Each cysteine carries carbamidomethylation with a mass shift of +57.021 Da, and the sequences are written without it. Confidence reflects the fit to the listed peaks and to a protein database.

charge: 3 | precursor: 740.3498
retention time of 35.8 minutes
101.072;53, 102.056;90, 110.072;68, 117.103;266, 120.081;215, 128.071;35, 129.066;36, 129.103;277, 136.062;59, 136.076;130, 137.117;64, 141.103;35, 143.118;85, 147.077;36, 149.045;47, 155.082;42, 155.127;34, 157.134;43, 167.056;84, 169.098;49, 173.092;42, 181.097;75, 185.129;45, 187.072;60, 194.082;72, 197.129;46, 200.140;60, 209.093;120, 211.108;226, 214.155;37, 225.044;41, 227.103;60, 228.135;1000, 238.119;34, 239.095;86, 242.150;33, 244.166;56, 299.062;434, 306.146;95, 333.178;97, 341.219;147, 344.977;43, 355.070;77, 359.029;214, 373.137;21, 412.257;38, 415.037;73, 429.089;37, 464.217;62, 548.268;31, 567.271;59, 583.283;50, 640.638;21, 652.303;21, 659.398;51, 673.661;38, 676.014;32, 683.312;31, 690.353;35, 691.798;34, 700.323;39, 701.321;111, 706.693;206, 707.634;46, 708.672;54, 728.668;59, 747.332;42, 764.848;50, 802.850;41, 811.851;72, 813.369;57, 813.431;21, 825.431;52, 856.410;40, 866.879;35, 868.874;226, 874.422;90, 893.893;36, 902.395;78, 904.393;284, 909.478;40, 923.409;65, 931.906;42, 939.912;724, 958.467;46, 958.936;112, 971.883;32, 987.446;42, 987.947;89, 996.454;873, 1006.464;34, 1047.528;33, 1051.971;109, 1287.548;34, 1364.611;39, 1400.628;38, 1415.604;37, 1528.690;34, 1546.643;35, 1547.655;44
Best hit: VQIAANEETQEREEQMKEG (very strong)
Formula: C89H147N27O37S | Bonds covered: 10 of 18 | From protein: Nuclear autoantigenic sperm protein (NASP, P49321) | Observed mass: 2218.028 Da | Residues whose order the peaks leave open: V1-Q2, T9-E11, R12-Q15, K17-G19
What each peak is: 333.18 -> y3 | 464.22 -> y4 | 1006.46 -> y8 | 1364.61 -> y11 | 747.33 -> y12++ | 811.85 -> y13++ | 868.87 -> y14++ | 904.39 -> y15++ | 939.91 -> y16++ | 996.45 -> y17++ | 228.14 -> b2 | 341.22 -> b3 | 412.26 -> b4 | 187.07 -> y2-H2O | 802.85 -> y13-H2O++ | 987.45 -> y17-H2O++ | 987.95 -> y17-NH3++ | 1051.97 -> y18-NH3++ | 211.11 -> b2-NH3 | 200.14 -> a2 | 157.13 -> internal IA-CO | 185.13 -> internal IA | 214.16 -> internal QI-CO | 242.15 -> internal QI | 373.14 -> internal NEE | 101.07 -> Q immonium | 102.06 -> E immonium

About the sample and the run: Origin (species): Homo sapiens. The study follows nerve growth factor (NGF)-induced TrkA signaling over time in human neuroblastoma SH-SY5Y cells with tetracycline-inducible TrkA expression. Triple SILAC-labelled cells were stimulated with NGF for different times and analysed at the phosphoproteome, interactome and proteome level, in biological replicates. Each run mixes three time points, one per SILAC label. Recorded for this sample: strain: SH-SY5Y; material: cells; genotype: tetracycline-inducible TrkA expression, induced; treatment: NGF with and without cycloheximide, unstimulated control (SILAC mix); method: Q Exactive, triple SILAC labelling; extract: phosphopeptides, SCX fractionation and TiO2 enrichment; silac time points: 0 min, 120 min, 120 min with cycloheximide; fraction: SCX S07_S08. The fragments were produced by HCD.